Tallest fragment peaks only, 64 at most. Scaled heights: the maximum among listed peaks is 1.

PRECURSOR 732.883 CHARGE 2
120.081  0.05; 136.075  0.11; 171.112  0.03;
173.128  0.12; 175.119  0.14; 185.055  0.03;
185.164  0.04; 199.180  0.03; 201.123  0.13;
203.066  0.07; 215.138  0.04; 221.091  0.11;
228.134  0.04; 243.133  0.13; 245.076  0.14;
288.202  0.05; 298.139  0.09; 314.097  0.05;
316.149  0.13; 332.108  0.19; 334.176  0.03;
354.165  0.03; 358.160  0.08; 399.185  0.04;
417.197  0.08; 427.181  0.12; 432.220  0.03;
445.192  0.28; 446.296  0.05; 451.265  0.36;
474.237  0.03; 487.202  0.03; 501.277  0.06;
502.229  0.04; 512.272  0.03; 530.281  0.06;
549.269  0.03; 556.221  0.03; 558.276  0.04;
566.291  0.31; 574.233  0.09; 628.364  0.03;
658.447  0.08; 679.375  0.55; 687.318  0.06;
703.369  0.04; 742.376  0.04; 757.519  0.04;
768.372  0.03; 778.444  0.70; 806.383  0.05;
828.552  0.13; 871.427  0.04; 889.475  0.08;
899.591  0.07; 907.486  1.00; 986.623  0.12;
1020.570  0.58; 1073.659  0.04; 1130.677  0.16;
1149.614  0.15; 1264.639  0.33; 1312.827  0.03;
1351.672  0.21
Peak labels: 175.119 -> y1 +R; 288.202 -> y2 +I; 451.265 -> y3 +Y; 566.291 -> y4 +D; 679.375 -> y5 +L; 778.444 -> y6 +V; 907.486 -> y7 +E; 1020.570 -> y8 +L; 1149.614 -> y9 +E; 1264.639 -> y10 +D; 1351.672 -> y11 +S; 201.123 -> b2 +LS; 316.149 -> b3 +D; 445.192 -> b4 +E; 558.276 -> b5 +L; 687.318 -> b6 +E; 549.269 -> y4-NH3; 889.475 -> y7-H2O; 298.139 -> b3-H2O; 427.181 -> b4-H2O; 768.372 -> b7-H2O; 173.128 -> a2; 417.197 -> a4; 530.281 -> a5; 185.055 -> SD-H2O internal; 203.066 -> SD internal; 215.138 -> EL-CO internal; 243.133 -> EL internal; 245.076 -> DE internal; 314.097 -> SDE-H2O internal; 332.108 -> SDE internal; 358.160 -> DEL internal; 487.202 -> DELE internal; 136.075 -> imm(Y)
Interpretation: LSDELEVLDYIR - 99%
Modified residues: none
Molecular formula: C65H105N15O23
Theoretical neutral mass: 1463.7508 Da
Bond coverage: 11 of 11
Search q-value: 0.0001
Source protein: 7-cyano-7-deazaguanine synthase (queC, Q99VR1)
Protein's organism: Staphylococcus aureus
Observed mass: 1463.751 Da
Order not fixed by the main ion series: none

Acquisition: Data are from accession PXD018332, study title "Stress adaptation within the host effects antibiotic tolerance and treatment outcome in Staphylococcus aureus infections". Species of origin: Staphylococcus aureus. The study asks how host-mediated stress (acidic pH, neutrophils, murine abscesses) and antibiotic treatment promote antibiotic-tolerant persisters in Staphylococcus aureus. Proteomics of insoluble protein fractions was used to link protein aggregation with dormancy and regrowth. Conditions of this sample: extract: insoluble protein fraction, trypsin digest. Cleavage enzyme: trypsin. Analysis was carried out on Q Exactive.